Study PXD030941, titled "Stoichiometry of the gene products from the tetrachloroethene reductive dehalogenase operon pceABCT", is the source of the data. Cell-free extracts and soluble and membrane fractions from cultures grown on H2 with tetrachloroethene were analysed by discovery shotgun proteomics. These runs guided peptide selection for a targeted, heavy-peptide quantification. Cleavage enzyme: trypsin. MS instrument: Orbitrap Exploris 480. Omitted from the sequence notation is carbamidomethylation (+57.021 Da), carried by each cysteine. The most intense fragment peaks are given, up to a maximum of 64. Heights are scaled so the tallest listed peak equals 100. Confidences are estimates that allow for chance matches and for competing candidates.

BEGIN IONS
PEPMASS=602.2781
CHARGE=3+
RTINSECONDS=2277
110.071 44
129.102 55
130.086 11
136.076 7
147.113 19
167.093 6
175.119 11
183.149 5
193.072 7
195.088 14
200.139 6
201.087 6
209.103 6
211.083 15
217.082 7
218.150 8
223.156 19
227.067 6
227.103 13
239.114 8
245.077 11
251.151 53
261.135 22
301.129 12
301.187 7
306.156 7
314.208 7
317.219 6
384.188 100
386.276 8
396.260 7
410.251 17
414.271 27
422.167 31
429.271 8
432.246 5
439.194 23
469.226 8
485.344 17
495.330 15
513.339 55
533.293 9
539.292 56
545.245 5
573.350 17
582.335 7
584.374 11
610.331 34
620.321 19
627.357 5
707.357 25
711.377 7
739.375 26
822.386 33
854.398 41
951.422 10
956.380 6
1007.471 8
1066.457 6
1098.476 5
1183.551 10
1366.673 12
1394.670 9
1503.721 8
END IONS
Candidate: RGPVEAEDEDSSTDVAK
Confidence: 99%
Could also be: none in contention
Mods: none
Error: +0.1 ppm
Matched intensity: 37%
Cleavages seen: 13 of 16
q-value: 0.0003
Explained peaks: b5+ (539.292), y1-H2O+ (129.102), b8+ (854.398), b6+ (610.331), y8+ (822.386), b7+ (739.375), y7+ (707.357), y6+ (620.321), y1+ (147.113), b4+ (410.251), y1-NH3+ (130.086), y9+ (951.422), y5+ (533.293), y2+ (218.150), a6+ (582.335), a7+ (711.377), y3+ (317.219), y2-H2O+ (200.139), y10+ (1066.457), y4+ (432.246), b10+ (1098.476)